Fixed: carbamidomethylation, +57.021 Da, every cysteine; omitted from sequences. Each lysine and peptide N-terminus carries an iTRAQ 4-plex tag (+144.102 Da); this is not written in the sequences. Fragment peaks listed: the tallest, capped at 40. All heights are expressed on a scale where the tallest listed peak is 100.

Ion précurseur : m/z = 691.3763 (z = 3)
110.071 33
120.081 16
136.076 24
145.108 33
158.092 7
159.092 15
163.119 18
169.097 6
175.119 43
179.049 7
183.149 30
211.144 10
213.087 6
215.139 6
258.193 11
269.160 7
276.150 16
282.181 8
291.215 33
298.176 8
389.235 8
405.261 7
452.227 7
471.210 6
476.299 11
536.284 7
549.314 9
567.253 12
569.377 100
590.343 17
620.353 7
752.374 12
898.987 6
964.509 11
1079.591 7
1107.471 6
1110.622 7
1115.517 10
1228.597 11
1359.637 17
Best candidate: MIMATNRPDTLDPALLR
Confidence in the match: leaning, 75%
Alternatives: none close
Observed mass: 2071.107 Da
Fragment ions:
175.119 y1+
569.377 y5+
1110.622 y10+
898.987 y16++
276.150 b1+
389.235 b2+
752.374 b12++
158.092 y1-NH3+
282.181 int PAL
145.108 tag ion

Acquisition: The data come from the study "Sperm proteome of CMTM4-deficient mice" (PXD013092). Derived from Mus musculus. Sample details: material: sperm; itraq mix: Cmtm4 knockout and wild type. The proteins underwent trypsin digestion. Spectrometer: Q Exactive.